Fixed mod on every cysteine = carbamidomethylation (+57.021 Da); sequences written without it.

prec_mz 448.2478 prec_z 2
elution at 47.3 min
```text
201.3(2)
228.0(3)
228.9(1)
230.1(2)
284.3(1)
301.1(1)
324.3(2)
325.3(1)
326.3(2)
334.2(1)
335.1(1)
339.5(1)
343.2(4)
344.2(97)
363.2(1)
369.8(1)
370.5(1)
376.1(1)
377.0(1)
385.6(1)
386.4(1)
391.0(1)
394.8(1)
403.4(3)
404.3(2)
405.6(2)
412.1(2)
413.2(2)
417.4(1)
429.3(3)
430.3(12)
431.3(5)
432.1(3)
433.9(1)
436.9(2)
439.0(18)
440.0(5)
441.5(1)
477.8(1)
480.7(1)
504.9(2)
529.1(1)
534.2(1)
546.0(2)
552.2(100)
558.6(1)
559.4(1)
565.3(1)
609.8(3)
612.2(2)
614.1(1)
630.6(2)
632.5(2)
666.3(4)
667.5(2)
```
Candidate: DLPLINPN (confidence 90%)
Modifications: none; Elemental formula: C40H66N10O13; Monoisotopic mass: 894.4811 Da; Mass error: -0.0 ppm; Backbone bonds with an ion: 2 of 7; Cleavage: one end was not made by the enzyme; Order not fixed by the main ion series: D1-I5, P7-N8
Assignments: 552.2 b5, 344.2 y3, 666.3 b6

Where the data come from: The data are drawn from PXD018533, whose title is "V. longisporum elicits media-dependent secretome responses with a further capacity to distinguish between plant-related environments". The sample originates from Verticillium longisporum. Experimental condition: strain: Vl43; material: culture supernatant (exoproteome); medium: simulated xylem medium; time: 4 days in test medium after 4 days pre-culture. Proteolysis was carried out with trypsin. Instrument: LTQ Orbitrap Velos (fragmentation by CID). Fragment m/z values are accurate only to about 0.5.